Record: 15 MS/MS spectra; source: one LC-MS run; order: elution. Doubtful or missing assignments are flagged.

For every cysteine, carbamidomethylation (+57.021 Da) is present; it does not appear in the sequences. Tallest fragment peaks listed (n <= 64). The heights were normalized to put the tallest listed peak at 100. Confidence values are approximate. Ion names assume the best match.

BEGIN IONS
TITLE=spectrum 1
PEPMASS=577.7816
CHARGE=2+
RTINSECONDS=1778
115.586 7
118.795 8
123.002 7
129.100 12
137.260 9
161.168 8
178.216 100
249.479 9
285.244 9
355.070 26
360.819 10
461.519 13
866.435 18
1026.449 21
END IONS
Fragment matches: 866.435 (y6); 1026.449 (y7)
Best hit: KCGMK[GG]NFR - fairly high
Chemical formula: C47H79N17O13S2
Bonds covered: 2 of 7
Measured neutral mass: 1153.549 Da

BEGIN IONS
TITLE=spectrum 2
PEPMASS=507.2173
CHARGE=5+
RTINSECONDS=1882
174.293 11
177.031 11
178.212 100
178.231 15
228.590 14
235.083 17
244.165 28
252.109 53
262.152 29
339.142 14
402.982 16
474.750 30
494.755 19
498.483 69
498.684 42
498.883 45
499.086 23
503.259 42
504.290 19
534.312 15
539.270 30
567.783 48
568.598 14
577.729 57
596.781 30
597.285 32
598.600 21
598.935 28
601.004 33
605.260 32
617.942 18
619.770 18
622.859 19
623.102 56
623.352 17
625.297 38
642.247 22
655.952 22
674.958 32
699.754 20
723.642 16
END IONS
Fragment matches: 262.152 (y2); 504.290 (y3); 503.259 (y7++); 567.783 (y8++); 625.297 (y9++); 674.958 (y15+++); 252.109 (b2); 339.142 (b3); 577.729 (b10++); 642.247 (b11++); 235.083 (b2-NH3)
Best hit: NHSGNDERDEEDEERESK[GG]SR - fairly high
Chemical formula: C95H150N36O46
Bonds covered: 9 of 19
Measured neutral mass: 2531.050 Da

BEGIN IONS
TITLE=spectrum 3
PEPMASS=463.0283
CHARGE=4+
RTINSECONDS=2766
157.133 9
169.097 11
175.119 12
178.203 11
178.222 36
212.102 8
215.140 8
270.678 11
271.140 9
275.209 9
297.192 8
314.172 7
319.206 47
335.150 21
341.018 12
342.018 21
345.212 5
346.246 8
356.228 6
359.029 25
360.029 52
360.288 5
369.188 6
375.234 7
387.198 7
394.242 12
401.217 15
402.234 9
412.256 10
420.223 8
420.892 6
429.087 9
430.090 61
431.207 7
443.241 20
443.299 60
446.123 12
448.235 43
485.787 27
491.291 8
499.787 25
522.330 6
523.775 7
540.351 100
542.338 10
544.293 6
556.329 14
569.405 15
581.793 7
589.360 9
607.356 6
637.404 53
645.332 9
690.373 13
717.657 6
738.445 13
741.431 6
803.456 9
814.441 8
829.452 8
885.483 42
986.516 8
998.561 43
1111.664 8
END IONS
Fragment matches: 275.209 (y2); 346.246 (y3); 443.299 (y4); 540.351 (y5); 270.678 (y5++); 637.404 (y6); 319.206 (y6++); 738.445 (y7); 387.198 (b3); 814.441 (b7); 885.483 (b8); 443.241 (b8++); 998.561 (b9); 499.787 (b9++); 556.329 (b10++); 369.188 (b3-H2O); 169.097 (internal-PA); 215.140 (internal-IT); 297.192 (internal-PAK); 314.172 (internal-LEA)
Best hit: GSK[GG]GKLEAIITPPPAKK - fairly high
Chemical formula: C83H145N23O24
Bonds covered: 10 of 16
Measured neutral mass: 1848.084 Da

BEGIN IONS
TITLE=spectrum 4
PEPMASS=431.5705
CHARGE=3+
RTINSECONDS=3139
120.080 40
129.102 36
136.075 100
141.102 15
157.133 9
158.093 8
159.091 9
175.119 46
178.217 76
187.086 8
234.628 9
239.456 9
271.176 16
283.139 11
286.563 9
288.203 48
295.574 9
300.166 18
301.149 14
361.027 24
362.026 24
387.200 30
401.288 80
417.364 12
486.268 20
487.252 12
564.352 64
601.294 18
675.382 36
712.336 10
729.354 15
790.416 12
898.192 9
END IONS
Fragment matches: 175.119 (y1); 288.203 (y2); 401.288 (y3); 564.352 (y4); 300.166 (b2); 387.200 (b3); 486.268 (b4); 601.294 (b5); 301.149 (b5++); 729.354 (b6); 158.093 (y1-NH3); 271.176 (y2-NH3); 675.382 (y5-NH3); 790.416 (y6-NH3); 283.139 (b2-NH3); 234.628 (b4-H2O++); 712.336 (b6-NH3); 136.075 (imm Y)
Best hit: K[GG]GSVDQYLLR - high
Chemical formula: C56H93N17O18
Bonds covered: 8 of 9
Measured neutral mass: 1291.690 Da

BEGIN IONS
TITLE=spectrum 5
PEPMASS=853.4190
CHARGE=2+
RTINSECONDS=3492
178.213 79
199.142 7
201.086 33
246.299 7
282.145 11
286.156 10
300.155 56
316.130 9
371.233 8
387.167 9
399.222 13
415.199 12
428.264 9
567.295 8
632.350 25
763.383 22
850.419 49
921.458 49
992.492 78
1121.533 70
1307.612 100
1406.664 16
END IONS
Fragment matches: 632.350 (y4); 763.383 (y5); 850.419 (y6); 921.458 (y7); 992.492 (y8); 1121.533 (y9); 1307.612 (y10); 201.086 (b2); 300.155 (b3); 399.222 (b4); 282.145 (b3-H2O); 567.295 (b5-H2O); 199.142 (internal-VV); 286.156 (internal-VW); 316.130 (internal-WE); 387.167 (internal-WEA); 415.199 (internal-VWE)
Best hit: EAVVWEAASMSQK[GG]R - high
Chemical formula: C72H116N22O24S
Bonds covered: 9 of 13
Measured neutral mass: 1704.823 Da

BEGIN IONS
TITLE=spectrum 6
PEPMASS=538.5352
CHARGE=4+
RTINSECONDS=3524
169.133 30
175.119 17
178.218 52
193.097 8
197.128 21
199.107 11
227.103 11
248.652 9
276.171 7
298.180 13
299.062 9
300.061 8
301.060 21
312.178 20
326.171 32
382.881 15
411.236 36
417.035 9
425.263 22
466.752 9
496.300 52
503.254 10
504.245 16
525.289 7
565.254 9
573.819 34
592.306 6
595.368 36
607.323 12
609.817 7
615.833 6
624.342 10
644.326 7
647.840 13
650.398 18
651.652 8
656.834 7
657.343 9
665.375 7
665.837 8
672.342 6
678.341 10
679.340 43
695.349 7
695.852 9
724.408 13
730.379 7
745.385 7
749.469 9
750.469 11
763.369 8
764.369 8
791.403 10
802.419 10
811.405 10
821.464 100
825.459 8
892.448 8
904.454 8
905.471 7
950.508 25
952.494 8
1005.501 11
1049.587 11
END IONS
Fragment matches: 175.119 (y1); 312.178 (y2); 425.263 (y3); 496.300 (y4); 248.652 (y4++); 595.368 (y5); 724.408 (y6); 821.464 (y7); 411.236 (y7++); 950.508 (y8); 525.289 (y9++); 573.819 (y10++); 382.881 (y10+++); 624.342 (y11++); 504.245 (b4); 904.454 (b7); 1005.501 (b8); 503.254 (b8++); 665.837 (b11++); 466.752 (y8-H2O++); 615.833 (y11-NH3++); 592.306 (b10-H2O++); 656.834 (b11-H2O++); 169.133 (internal-PV-CO); 197.128 (internal-PV); 199.107 (internal-TP); 227.103 (internal-EP); 276.171 (internal-FK); 326.171 (internal-PVE)
Best hit: [Acetyl]-AFKDTGK[GG]TPVEPEVAIHR - fairly high
Chemical formula: C95H151N27O30
Bonds covered: 12 of 17
Measured neutral mass: 2150.112 Da

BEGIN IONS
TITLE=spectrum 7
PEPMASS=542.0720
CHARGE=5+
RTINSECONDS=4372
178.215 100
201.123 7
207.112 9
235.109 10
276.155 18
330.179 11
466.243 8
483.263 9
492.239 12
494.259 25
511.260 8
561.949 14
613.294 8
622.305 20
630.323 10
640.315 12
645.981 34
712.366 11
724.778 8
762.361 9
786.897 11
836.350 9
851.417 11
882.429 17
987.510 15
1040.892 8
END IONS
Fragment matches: 276.155 (y2); 762.361 (y5); 987.510 (y7); 494.259 (y7++); 786.897 (y12++); 851.417 (y13++); 622.305 (y14+++); 645.981 (y15+++); 235.109 (b2); 511.260 (b4); 330.179 (b3-H2O); 640.315 (b5-H2O); 207.112 (a2); 483.263 (a4); 201.123 (internal-SL); 712.366 (internal-PKEK[GG]D)
Best hit: FSLYFLAYEDKNDIPKEK[GG]DEK - medium / FSLYFLAYEDKNDIPK[GG]EKDEK - very low
Too few site-determining ions to place the modification firmly.
Measured neutral mass: 2705.324 Da

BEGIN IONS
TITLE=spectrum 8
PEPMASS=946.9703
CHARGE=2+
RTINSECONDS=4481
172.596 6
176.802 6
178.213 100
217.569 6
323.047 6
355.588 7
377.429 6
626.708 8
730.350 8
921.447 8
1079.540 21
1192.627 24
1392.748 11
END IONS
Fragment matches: 1079.540 (y7); 1192.627 (y8); 1392.748 (y10)
Best hit: ENEQSLLEYLEK[GG]QR - low
Measured neutral mass: 1891.926 Da

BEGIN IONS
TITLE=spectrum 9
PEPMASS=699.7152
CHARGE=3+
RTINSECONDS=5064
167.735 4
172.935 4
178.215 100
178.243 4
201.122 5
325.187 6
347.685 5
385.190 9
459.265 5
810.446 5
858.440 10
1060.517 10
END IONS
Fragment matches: 459.265 (y4); 858.440 (y8); 1060.517 (y10)
Best hit: QMLPIVLK[GG]MAGDQVANVR - low
Measured neutral mass: 2096.124 Da

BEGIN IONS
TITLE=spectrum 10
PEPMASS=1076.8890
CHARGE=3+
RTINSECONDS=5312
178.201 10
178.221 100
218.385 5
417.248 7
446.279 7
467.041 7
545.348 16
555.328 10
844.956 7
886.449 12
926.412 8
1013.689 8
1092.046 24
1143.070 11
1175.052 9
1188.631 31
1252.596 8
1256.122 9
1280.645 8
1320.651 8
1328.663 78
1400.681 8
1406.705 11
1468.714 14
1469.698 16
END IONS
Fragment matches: 1188.631 (y11); 1092.046 (y19++); 1328.663 (y24++); 1406.705 (y26++); 417.248 (b4); 555.328 (b6-H2O)
Best hit: GVLFGVPGAFTPGCSK[GG]THLPGFVEQAEALK - low
Measured neutral mass: 3227.645 Da

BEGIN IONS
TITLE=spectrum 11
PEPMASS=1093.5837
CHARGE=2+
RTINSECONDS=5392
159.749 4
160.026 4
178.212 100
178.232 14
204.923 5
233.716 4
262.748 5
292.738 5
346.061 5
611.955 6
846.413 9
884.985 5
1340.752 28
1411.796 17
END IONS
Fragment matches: 1340.752 (y14); 1411.796 (y15); 846.413 (b7)
Best hit: SK[GG]MSQVAPSLSALIGEAVGAR - low
Measured neutral mass: 2185.153 Da

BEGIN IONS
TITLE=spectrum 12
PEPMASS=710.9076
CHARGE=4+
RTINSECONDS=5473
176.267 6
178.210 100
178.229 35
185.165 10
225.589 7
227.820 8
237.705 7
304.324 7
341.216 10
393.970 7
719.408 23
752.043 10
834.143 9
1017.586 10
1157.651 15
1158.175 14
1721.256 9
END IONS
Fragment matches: 719.408 (y7); 1157.651 (y21++); 834.143 (y22+++); 341.216 (b3); 185.165 (a2)
Best hit: IVQWPAITYKPLLDK[GG]AGLGSITSVR - very low / IVQWPAITYK[GG]PLLDKAGLGSITSVR - very low
Too few site-determining ions to place the modification firmly.
Measured neutral mass: 2839.601 Da

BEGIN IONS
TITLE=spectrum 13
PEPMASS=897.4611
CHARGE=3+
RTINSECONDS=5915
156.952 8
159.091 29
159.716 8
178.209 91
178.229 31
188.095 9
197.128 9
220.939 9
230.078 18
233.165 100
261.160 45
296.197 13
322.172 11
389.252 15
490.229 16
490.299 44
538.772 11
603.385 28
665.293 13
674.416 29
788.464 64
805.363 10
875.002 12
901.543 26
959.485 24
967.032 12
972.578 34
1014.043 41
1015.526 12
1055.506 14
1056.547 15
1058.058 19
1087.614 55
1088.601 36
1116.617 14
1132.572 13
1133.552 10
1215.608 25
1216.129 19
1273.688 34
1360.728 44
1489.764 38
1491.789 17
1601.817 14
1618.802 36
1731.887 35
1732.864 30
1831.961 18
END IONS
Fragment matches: 389.252 (y2); 490.299 (y3); 603.385 (y4); 674.416 (y5); 788.464 (y6); 901.543 (y7); 972.578 (y8); 1087.614 (y9); 1273.688 (y10); 1360.728 (y11); 1489.764 (y12); 1618.802 (y13); 1731.887 (y14); 1014.043 (y17++); 1215.608 (y21++); 261.160 (b2); 490.229 (b4); 959.485 (b9); 233.165 (a2); 197.128 (internal-PV); 230.078 (internal-ND); 296.197 (internal-PVV); 159.091 (imm W)
Best hit: LFNDSSPVVLEESWDALNAITK[GG]K - high
Chemical formula: C120H188N30O40
Bonds covered: 16 of 22
Measured neutral mass: 2689.361 Da

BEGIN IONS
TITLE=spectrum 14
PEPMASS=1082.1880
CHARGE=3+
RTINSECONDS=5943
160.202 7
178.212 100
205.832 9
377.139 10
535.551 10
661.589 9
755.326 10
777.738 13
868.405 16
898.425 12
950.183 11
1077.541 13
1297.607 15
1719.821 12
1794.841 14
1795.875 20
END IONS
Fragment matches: 755.326 (y6); 868.405 (y7); 1794.841 (y14); 377.139 (b3)
Best hit: DFNQNFILTAQASPSNTVWK[GG]IASDCFR - low
Measured neutral mass: 3243.542 Da

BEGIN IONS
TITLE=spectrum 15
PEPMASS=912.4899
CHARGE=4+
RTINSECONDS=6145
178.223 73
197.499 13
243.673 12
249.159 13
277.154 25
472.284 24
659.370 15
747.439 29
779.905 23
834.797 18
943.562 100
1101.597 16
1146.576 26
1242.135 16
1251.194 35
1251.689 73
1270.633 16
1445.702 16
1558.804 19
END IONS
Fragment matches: 747.439 (y7); 943.562 (y9); 472.284 (y9++); 1251.194 (y22++); 277.154 (b2); 1146.576 (b11); 1445.702 (b14); 1558.804 (b15); 249.159 (a2); 1251.689 (y22++ M+1)
Best hit: LYIGNLSENAAPSDLESIFKDAK[GG]IPVSGPFLVK - very low / LYIGNLSENAAPSDLESIFK[GG]DAKIPVSGPFLVK - very low
Too few site-determining ions to place the modification firmly.
Measured neutral mass: 3645.930 Da

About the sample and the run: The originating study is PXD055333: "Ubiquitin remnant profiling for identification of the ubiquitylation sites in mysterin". The analysed material came from Homo sapiens. Recorded for this sample: strain: HEK293T; material: cells; genotype: mysterin RING finger mutant (H4014N) overexpression; extract: K-ε-GG ubiquitin remnant peptide enrichment. The proteins had been digested by trypsin. Instrument: Orbitrap Fusion Lumos (fragmentation by HCD).